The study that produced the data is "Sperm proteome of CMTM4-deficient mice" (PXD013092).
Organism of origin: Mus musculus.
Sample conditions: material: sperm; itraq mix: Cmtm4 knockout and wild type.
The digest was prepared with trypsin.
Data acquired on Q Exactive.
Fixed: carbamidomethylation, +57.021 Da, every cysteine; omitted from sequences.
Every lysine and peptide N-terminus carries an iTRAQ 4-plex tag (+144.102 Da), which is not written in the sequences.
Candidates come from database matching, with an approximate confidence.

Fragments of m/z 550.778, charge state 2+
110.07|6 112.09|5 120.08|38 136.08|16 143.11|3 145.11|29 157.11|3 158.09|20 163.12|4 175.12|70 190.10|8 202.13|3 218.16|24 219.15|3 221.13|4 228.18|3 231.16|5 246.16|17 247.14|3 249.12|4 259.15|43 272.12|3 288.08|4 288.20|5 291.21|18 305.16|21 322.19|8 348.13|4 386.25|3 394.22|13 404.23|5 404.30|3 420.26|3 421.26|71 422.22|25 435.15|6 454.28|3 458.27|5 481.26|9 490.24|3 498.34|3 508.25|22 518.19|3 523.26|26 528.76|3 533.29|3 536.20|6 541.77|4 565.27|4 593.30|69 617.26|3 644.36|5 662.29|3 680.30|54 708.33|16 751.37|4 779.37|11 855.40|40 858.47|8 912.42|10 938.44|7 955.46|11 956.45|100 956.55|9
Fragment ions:
- y1, 175.12
- y2, 322.19
- y3, 421.26
- y5, 593.30
- y6, 708.33
- y7, 855.40
- b1, 246.16
- b3, 508.25
- b4, 565.27
- b5, 680.30
- b6, 779.37
- y1-18, 157.11
- y1-17, 158.09
- y2-17, 305.16
- y3-17, 404.23
- b3-18, 490.24
- b5-18, 662.29
- a1, 218.16
- a6, 751.37
- precursor-18^2, 541.77
- VF-28 internal, 219.15
- VF internal, 247.14
- GDV internal, 272.12
- DGD internal, 288.08
- FDGD internal, 435.15
- Imm-R-17, 112.09
- Imm-F, 120.08
- cleaved tag, 145.11
First choice: TFDGDVFR
Confidence: 99%
Modified residues: only the fixed ones; Intensity explained: 59%; Backbone bonds with an ion: 7 of 7; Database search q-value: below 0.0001; Taxon: Mus musculus